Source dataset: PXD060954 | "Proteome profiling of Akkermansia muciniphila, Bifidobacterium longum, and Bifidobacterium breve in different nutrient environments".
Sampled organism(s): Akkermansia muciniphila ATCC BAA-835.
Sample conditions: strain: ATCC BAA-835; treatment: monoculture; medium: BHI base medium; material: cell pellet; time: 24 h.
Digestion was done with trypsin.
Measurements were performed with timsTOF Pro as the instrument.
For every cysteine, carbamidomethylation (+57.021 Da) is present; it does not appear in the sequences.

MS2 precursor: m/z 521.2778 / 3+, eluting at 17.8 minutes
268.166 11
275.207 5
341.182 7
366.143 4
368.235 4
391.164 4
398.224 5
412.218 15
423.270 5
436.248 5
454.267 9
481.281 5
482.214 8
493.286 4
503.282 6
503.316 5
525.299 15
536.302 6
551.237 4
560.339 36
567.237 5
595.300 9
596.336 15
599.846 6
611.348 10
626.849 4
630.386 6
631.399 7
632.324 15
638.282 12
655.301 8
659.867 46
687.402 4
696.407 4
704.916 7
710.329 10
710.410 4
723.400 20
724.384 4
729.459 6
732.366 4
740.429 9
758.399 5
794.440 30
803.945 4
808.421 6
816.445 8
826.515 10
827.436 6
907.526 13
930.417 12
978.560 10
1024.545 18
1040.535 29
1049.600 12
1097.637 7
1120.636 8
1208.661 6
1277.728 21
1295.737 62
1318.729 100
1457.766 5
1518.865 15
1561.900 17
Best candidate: NEPTAAALAYGLDKK (confidence 99%)
Modified residues: none
Error: -2.0 ppm
Intensity explained: 47%
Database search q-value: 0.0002
Protein match: Chaperone protein DnaK (dnaK, B2UKV6)
Taxon: Akkermansia muciniphila
Neutral mass: 1560.812 Da
Residues whose order the peaks leave open: L12-D13
Peaks accounted for: {"y2": 275.207, "PTAA internal": 341.182, "PTAAA internal": 412.218, "y8(2+)": 454.267, "y4": 503.316, "y10(2+)": 525.299, "y5": 560.339, "b6-NH3": 567.237, "y12(2+)": 611.348, "b7-NH3": 638.282, "b7": 655.301, "y13(2+)": 659.867, "y6": 723.400, "y14(2+)": 724.384, "y7": 794.440, "y8": 907.526, "y9": 978.560, "y10": 1049.600, "y11": 1120.636, "y13": 1318.729}